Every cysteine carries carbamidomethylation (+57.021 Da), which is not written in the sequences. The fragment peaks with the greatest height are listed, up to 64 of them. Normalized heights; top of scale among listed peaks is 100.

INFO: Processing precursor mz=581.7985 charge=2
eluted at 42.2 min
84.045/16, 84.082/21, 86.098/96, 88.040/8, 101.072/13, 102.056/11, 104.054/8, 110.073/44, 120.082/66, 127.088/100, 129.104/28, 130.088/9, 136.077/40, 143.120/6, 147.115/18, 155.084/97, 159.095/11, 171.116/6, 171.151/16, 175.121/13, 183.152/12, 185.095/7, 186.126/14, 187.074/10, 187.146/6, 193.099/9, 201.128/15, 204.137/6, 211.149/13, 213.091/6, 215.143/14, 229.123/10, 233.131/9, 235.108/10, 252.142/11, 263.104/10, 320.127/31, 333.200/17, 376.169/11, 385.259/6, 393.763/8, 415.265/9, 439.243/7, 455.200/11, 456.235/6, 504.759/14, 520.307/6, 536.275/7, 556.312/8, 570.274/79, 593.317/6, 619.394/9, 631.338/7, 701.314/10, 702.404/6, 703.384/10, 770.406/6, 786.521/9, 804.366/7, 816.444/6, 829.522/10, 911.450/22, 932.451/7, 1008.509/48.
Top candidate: GPPPLMPPHGY (prob. 98%)
Modified residues: none
Molecular formula: C55H79N13O13S
Calculated monoisotopic mass: 1161.5641 Da
Error: +15.8 ppm
Matched intensity: 51%
Bond coverage: 5 of 10
Protein: Splicing factor 3B subunit 4 (SF3B4, Q15427)
Location: 375-385
Protein's organism: Homo sapiens
Measured neutral mass: 1161.582 Da
Termini: one end was not made by the enzyme
Fragment matches: 376.169 (y3); 570.274 (y5); 701.314 (y6); 911.450 (y8); 456.235 (y8^2); 1008.509 (y9); 504.759 (y9^2); 155.084 (b2); 252.142 (b3); 593.317 (b6); 127.088 (a2); 439.243 (int PPLM); 86.098 (Imm-L/I); 104.054 (Imm-M); 110.073 (Imm-H); 136.077 (Imm-Y)

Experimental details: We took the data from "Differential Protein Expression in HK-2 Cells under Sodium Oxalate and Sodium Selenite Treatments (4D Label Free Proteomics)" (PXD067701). Species of origin: Homo sapiens. Recorded for this sample: strain: HK-2; material: cells; treatment: sodium oxalate. The enzyme used for digestion was trypsin. Spectra from Q Exactive, fragmentation method HCD.